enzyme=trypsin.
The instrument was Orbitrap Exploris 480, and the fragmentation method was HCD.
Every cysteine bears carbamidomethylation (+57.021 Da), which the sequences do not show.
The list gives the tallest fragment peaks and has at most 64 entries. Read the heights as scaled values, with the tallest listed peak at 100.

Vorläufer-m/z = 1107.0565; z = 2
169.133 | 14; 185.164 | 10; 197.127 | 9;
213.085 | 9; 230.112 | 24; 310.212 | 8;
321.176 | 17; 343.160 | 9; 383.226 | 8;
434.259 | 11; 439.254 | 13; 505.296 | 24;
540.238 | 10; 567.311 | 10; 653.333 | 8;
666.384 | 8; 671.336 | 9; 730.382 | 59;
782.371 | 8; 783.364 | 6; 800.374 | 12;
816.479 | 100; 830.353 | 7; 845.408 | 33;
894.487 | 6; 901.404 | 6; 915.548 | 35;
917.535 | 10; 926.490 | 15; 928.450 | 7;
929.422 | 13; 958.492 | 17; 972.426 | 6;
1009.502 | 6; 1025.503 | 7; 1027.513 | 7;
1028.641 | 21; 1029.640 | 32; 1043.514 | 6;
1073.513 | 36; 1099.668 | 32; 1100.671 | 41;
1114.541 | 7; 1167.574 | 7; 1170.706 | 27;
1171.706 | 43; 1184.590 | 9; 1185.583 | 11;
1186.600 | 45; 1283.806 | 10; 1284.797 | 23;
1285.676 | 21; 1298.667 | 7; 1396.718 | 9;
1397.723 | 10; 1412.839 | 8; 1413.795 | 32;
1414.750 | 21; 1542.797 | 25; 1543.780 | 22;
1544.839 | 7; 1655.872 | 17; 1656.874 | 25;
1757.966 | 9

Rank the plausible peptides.
ETMPVLEQVLDIDPTNTAAR 0.99

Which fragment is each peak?
213.085 b2-H2O; 310.212 PVL internal; 439.254 PVLE internal; 540.238 b5-H2O; 567.311 PVLEQ internal; 653.333 b6-H2O; 666.384 PVLEQV internal; 671.336 b6; 730.382 y7; 782.371 b7-H2O; 800.374 b7; 845.408 y8; 926.490 y17^2; 928.450 b8; 958.492 y9; 1009.502 b9-H2O; 1027.513 b9; 1073.513 y10; 1186.600 y11; 1285.676 y12; 1396.718 y13-NH3; 1397.723 y13-NH3 M+1; 1542.797 y14; 1655.872 y15; 1656.874 y15 M+1
Further peaks fit a co-eluting peptide: VIDGATNEELAALVPTIAISSK (2+), giving 321.176 y3; 434.259 y4; 505.296 y5; 816.479 y8; 915.548 y9; 929.422 b9; 1099.668 y11; 1170.706 y12; 1412.839 y14